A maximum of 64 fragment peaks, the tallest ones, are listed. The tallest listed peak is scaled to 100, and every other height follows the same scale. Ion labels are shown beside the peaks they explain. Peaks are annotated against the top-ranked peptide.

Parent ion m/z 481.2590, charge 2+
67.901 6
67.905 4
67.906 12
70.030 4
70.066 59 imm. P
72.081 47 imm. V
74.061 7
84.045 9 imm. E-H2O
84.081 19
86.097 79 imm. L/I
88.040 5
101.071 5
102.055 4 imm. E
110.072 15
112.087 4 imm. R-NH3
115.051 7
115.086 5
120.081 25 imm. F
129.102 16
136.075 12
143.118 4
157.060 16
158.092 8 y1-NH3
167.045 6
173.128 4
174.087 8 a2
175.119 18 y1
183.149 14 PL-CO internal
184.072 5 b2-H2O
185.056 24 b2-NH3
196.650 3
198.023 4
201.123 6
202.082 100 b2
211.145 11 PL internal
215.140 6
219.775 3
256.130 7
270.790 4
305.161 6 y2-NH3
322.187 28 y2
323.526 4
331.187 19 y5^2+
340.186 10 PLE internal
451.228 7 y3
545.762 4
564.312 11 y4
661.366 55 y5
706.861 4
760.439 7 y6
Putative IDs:
- SNVPLEFR [99%]
Modified residues: none | Formula: C43H68N12O13 | Theoretical neutral mass: 960.5029 Da | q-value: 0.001 | Protein: Neutrophilic granule protein (Predicted) (Ngp, A6I3E3) | Residues: 63-70 | Precursor neutral mass: 960.503 Da | Residues the ladder does not order: S1-N2

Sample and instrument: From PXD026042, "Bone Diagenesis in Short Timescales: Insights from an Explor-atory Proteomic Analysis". Sample source (organism): Rattus rattus. Conditions of this sample: material: limb bone; extract: acid-insoluble guanidine hydrochloride extract. Protein digestion was performed with trypsin. Instrument of acquisition: Q Exactive HF.